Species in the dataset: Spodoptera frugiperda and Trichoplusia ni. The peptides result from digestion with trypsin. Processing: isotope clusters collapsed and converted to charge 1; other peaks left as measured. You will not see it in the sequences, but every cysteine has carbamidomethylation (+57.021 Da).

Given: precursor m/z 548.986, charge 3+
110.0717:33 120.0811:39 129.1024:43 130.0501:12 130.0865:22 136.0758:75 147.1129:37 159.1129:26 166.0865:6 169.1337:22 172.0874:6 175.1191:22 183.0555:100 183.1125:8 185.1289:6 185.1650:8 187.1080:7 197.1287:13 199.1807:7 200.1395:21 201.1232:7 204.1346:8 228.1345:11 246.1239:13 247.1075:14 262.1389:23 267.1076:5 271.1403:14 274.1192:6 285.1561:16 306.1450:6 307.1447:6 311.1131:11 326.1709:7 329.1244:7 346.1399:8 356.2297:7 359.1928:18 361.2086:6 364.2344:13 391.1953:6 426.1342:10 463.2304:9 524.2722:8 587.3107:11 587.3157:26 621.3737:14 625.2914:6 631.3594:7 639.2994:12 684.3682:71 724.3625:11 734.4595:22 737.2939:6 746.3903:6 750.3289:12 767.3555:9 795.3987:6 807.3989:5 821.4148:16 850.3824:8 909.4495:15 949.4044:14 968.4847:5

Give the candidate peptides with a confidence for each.
ILHVTGLVQPPVESR (0.99)

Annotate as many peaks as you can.
y1 175.1191, y3 391.1953, y5 587.3157, y6 684.3682, b3 364.2344, b6 621.3737, b7 734.4595, y5-H2O++ 285.1561, y7-NH3 795.3987, a2 199.1807, internal-PVE 326.1709, immonium H 110.0717

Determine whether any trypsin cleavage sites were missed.
Zero.